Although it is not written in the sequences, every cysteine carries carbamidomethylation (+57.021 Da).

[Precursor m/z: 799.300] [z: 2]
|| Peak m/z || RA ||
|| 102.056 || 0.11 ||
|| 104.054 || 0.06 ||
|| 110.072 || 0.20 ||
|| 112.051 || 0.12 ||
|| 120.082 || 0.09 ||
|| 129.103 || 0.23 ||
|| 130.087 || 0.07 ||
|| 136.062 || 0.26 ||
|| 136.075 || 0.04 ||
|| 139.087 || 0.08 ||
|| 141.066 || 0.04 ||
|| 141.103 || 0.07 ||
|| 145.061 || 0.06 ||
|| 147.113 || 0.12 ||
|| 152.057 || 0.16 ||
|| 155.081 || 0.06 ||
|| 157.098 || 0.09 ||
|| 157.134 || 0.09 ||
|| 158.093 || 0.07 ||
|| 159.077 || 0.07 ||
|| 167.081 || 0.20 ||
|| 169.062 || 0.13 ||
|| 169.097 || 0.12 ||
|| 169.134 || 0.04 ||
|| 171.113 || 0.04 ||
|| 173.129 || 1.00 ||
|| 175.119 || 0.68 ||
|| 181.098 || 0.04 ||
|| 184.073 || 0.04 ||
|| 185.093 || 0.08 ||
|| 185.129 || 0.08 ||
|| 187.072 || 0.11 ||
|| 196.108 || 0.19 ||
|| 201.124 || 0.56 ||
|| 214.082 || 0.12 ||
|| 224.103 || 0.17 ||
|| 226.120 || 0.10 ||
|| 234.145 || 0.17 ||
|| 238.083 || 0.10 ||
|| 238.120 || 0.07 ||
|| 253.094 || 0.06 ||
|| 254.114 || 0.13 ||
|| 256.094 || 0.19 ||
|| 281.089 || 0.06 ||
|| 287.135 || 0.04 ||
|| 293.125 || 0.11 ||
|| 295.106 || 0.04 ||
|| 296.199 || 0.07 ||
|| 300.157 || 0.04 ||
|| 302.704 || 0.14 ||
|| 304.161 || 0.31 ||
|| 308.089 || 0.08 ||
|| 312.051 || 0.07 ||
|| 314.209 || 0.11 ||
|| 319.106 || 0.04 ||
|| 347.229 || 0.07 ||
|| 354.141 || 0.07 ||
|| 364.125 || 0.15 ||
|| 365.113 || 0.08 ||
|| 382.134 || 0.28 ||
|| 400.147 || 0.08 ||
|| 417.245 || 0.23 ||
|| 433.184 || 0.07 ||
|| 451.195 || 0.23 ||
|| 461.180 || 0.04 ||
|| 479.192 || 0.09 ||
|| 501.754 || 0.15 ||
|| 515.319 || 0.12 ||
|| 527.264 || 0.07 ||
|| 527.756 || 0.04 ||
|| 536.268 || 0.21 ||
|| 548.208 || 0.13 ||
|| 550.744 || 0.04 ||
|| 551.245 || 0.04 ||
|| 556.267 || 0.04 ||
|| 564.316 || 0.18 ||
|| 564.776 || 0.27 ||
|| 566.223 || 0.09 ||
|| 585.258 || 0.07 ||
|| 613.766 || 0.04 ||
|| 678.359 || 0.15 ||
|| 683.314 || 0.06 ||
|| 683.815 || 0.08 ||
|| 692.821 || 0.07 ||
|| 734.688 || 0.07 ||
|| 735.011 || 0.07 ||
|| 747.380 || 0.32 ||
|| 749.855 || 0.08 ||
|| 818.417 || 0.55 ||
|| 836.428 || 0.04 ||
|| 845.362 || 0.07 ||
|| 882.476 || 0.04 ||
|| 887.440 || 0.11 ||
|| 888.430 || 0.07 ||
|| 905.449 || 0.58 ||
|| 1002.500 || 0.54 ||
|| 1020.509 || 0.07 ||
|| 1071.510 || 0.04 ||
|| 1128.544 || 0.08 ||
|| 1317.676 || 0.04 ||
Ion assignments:
- a1, 102.056
- imm F, 120.082
- y1-NH3, 158.093
- a2, 159.077
- b2-H2O, 169.062
- y1, 175.119
- b2, 187.072
- b3-H2O, 256.094
- y2-NH3, 287.135
- y2, 304.161
- b5-H3PO4, 400.147
- y3, 417.245
- y9-H3PO4^2, 501.754
- y9^2, 550.744
- y9^2 13C, 551.245
- y4, 564.316
- y10-H3PO4^2, 585.258
- y11-H3PO4^2, 613.766
- y5, 678.359
- y6-H3PO4, 747.380
- y7-H3PO4, 818.417
- y6, 845.362
- y8-H3PO4, 905.449
- y9-H3PO4, 1002.500
Proposed sequence: EGSGS(+79.97)PSAS(+79.97)NFLER
Est. probability: 0.98
Theoretical neutral mass: 1596.5858 Da
Share of listed intensity explained: 35%

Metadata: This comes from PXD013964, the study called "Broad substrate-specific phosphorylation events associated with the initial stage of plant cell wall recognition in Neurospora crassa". The sample was obtained from Neurospora crassa. Sample conditions: strain: FGSC 2489; genotype: wild type; medium: Vogel's salts, pre-grown on 2% sucrose; treatment: D-glucose; dose: 2 mM; time: 2 minute; extract: IMAC phosphopeptide enrichment. Data were collected on Q Exactive.